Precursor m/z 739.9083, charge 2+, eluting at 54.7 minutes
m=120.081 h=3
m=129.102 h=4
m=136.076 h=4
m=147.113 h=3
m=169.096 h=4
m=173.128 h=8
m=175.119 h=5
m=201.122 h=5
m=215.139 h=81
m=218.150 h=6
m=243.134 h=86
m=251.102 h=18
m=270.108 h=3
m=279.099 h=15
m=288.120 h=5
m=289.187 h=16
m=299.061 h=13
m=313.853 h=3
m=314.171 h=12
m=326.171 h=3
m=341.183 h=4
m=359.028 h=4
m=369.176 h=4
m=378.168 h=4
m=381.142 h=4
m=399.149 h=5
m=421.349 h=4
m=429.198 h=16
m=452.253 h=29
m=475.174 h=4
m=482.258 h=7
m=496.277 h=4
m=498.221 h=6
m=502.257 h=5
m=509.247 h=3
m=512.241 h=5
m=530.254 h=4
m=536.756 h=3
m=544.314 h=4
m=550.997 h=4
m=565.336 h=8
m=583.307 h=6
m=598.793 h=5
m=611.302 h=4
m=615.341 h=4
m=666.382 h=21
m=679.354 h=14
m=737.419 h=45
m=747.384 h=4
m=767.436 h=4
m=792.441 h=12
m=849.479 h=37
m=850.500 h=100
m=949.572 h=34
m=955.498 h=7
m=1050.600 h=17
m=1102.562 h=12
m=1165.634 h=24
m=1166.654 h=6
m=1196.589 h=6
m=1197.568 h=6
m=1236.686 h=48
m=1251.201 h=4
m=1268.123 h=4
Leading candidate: LEADTVLATLYAAK 0.99
Elemental formula: C67H111N15O22 | Calculated mass: 1477.8028 Da | Precursor mass error: -0.5 ppm | Cleavages seen: 12 of 13 | Protein's organism: Homo sapiens | Neutral mass: 1477.802 Da | Residues whose order the peaks leave open: L1-E2
Fragment matches: y1 = 147.113; y2 = 218.150; y3 = 289.187; y4 = 452.253; y5 = 565.336; y6 = 666.382; y7 = 737.419; y8 = 850.500; y9 = 949.572; y11 = 1165.634; y12 = 1236.686; b2 = 243.134; b3 = 314.171; b4 = 429.198; y1-H2O = 129.102; y2-NH3 = 201.122; b5-H2O = 512.241; b6-H2O = 611.302; a2 = 215.139; int(ADT-H2O) = 270.108; int(ADT) = 288.120; imm Y = 136.076

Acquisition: Species: Homo sapiens. Fragmented by HCD.